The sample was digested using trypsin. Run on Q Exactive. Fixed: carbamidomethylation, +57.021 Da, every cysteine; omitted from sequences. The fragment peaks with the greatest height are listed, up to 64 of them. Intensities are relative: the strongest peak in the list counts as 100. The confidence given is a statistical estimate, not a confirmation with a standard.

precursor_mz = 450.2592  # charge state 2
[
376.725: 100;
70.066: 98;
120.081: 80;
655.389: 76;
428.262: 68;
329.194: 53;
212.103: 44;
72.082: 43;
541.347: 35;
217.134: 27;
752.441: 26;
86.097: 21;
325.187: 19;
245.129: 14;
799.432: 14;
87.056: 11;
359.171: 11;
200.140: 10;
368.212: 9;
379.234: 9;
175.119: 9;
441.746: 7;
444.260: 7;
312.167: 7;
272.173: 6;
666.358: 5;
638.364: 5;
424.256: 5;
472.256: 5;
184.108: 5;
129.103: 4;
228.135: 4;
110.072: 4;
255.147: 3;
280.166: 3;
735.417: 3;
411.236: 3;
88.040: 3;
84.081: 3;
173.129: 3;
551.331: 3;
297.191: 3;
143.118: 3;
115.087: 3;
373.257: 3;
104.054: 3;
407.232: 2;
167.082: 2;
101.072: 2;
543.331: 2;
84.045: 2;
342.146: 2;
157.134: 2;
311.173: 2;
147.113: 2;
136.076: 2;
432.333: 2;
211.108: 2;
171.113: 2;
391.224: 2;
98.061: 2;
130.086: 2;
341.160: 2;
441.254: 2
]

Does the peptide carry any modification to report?
The answer is no.

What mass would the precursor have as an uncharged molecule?
898.504 Da; that is (m/z − 1.00728) times 2.

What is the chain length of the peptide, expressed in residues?
Peptide length = 8 residues.

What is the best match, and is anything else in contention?
FPNIVGPR
Assignment confidence: 99%
Next best: n/a

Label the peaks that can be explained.
imm(P) (70.066); imm(V) (72.082); imm(L/I) (86.097); imm(N) (87.056); imm(F) (120.081); y1+ (175.119); int. PN-CO (184.108); int. NI-CO (200.140); int. PN (212.103); a2+ (217.134); int. NI (228.135); b2+ (245.129); y2-NH3+ (255.147); y2+ (272.173); y3-NH3+ (312.167); int. PNI (325.187); y3+ (329.194); b3-H2O+ (341.160); b3-NH3+ (342.146); b3+ (359.171); y7-NH3++ (368.212); y7++ (376.725); y4-NH3+ (411.236); int. PNIV (424.256); y4+ (428.262); precursor-H2O++ (441.254); precursor-NH3++ (441.746); a4+ (444.260); b4+ (472.256); y5+ (541.347); y6-NH3+ (638.364); y6+ (655.389); y7-NH3+ (735.417); y7+ (752.441)

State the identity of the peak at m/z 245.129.
m/z 245.129 is assigned as b2+, that is, the first 2 residues (FP), charge 1+.

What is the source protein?
4-hydroxy-3-methylbut-2-enyl diphosphate reductase (ispH, Q7N8W9), residues 186 to 193.

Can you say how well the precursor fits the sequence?
Taking 450.2585 as the calculated m/z, the error equals +1.5 ppm.

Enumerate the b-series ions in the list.
b2, b3 and b4.